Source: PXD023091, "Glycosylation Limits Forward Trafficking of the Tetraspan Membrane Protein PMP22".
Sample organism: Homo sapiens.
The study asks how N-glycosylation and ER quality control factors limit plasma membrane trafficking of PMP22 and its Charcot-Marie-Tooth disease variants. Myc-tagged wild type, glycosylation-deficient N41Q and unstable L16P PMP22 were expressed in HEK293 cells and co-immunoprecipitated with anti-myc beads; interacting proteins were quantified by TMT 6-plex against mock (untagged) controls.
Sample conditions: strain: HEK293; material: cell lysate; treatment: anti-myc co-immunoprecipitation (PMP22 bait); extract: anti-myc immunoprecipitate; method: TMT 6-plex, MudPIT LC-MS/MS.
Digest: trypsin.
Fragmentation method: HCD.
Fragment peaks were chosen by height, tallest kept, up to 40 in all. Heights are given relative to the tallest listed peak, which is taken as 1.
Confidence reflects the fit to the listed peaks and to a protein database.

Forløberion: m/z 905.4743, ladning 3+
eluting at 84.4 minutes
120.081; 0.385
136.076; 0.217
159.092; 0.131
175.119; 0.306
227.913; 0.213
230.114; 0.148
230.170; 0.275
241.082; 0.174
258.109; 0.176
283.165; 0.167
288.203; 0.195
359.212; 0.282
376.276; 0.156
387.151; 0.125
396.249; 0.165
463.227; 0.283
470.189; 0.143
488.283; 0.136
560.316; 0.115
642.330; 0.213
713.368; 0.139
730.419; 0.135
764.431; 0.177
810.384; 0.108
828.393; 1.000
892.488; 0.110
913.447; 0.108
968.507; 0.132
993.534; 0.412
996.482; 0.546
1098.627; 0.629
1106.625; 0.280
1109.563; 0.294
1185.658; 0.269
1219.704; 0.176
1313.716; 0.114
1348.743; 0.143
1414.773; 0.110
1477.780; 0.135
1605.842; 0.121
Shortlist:
1) (+229.16)-EPGEADPAIQEELITQYLAELR [confident, 99%]
Mods: a TMT 6/10/11-plex tag on the N-terminus; Elemental formula: C117[13C]4H193N28[15N]O41; Bond coverage: 16 of 21; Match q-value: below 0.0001; Organism: Homo sapiens; Order not fixed by the main ion series: P2-E4, P7-A8, Y17-L18, A19-E20
Explained peaks:
ion	m/z
Y immonium	136.076
y1	175.119
int TQ	230.114
intact tag	230.170
int QE	258.109
y2	288.203
b1	359.212
int QEE	387.151
int PGEAD	470.189
y4	488.283
b4	642.330
b5	713.368
y6	764.431
b6-H2O	810.384
b6	828.393
y7	892.488
y8	993.534
b8	996.482
y9	1106.625
b9	1109.563
y10	1219.704
y11	1348.743
y12	1477.780
y13	1605.842